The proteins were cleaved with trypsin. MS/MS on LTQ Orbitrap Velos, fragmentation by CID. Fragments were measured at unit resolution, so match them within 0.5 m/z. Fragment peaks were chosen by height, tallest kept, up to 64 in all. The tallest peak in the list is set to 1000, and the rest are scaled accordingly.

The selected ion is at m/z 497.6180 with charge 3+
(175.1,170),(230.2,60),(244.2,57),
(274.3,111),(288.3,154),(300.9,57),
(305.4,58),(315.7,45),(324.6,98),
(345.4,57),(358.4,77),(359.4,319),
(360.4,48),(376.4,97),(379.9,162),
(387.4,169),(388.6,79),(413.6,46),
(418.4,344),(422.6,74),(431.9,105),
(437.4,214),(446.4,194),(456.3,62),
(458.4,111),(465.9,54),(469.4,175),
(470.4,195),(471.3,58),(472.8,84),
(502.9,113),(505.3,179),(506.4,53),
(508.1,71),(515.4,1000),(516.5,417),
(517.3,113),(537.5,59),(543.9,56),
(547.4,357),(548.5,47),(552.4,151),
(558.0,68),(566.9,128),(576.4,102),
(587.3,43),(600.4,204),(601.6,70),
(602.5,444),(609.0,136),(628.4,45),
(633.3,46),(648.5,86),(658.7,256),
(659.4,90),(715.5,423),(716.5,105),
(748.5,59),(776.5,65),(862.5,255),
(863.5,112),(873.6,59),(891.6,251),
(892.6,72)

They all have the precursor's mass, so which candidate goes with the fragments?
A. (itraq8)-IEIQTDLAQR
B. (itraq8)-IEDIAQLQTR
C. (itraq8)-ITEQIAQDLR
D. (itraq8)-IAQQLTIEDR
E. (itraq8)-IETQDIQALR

Select E ((itraq8)-IETQDIQALR).

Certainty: confident
Identified fragments: 175.1 y(1) | 244.2 y(4)²⁺ | 288.3 y(2) | 300.9 y(5)²⁺ | 358.4 y(6)²⁺ | 359.4 y(3) | 360.4 y(3) 13C | 418.4 b(1) | 437.4 b(5)-H2O²⁺ | 446.4 b(5)²⁺ | 469.4 y(4)-H2O | 472.8 y(8)²⁺ | 502.9 b(6)²⁺ | 537.5 y(9)²⁺ | 547.4 b(2) | 548.5 b(2) 13C | 558.0 b(7)-H2O²⁺ | 566.9 b(7)²⁺ | 600.4 y(5) | 601.6 y(5) 13C | 602.5 b(8)²⁺ | 648.5 b(3) | 715.5 y(6) | 716.5 y(6) 13C | 776.5 b(4) | 873.6 b(5)-H2O | 891.6 b(5) | 892.6 b(5) 13C